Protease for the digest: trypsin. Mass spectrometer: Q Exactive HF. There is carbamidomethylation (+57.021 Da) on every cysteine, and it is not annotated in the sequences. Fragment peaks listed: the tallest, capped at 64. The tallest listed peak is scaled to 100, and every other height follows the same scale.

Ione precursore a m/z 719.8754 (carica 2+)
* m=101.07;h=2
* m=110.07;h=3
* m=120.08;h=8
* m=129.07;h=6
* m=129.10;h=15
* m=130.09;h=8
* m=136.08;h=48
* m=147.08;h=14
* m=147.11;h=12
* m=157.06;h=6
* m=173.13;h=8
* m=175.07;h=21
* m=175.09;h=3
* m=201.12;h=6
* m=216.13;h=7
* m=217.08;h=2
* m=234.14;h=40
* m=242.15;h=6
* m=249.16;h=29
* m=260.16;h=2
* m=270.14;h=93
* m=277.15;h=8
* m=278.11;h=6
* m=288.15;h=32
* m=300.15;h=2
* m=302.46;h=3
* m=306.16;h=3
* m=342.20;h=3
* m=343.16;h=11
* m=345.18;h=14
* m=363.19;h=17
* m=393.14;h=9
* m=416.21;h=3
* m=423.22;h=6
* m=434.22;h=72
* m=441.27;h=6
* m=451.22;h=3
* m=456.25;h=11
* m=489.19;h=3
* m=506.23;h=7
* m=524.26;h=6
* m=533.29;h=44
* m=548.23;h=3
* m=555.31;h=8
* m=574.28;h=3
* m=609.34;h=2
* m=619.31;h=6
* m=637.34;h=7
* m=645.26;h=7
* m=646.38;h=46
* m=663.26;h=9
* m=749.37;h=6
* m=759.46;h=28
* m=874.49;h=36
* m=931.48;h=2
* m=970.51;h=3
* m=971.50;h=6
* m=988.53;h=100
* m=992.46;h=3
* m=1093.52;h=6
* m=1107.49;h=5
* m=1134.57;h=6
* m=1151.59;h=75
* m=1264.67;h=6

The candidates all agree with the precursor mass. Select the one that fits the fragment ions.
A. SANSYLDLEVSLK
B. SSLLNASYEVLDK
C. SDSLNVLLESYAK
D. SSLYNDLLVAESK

D, sequence SSLYNDLLVAESK.

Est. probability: 99%
Assigned peaks: y1-H2O at 129.10, y1-NH3 at 130.09, Y immonium at 136.08, a2 at 147.08, y1 at 147.11, b2-H2O at 157.06, SL-CO internal at 173.13, b2 at 175.07, SL internal at 201.12, y2-H2O at 216.13, ES internal at 217.08, y2 at 234.14, LY-CO internal at 249.16, a3 at 260.16, b3-H2O at 270.14, LY internal at 277.15, YN internal at 278.11, b3 at 288.15, VAE internal at 300.15, DLL internal at 342.20, NDL internal at 343.16, y3-H2O at 345.18, y3 at 363.19, YND internal at 393.14, y4-H2O at 416.21, a4 at 423.22, y4 at 434.22, DLLV internal at 441.27, b4 at 451.22, NDLL internal at 456.25, LYND internal at 506.23, y5 at 533.29, b5-NH3 at 548.23, y6 at 646.38, b6-NH3 at 663.26, y7 at 759.46, y8 at 874.49, y9-H2O at 970.51, y9-NH3 at 971.50, y9 at 988.53, y10-NH3 at 1134.57, y10 at 1151.59, y11 at 1264.67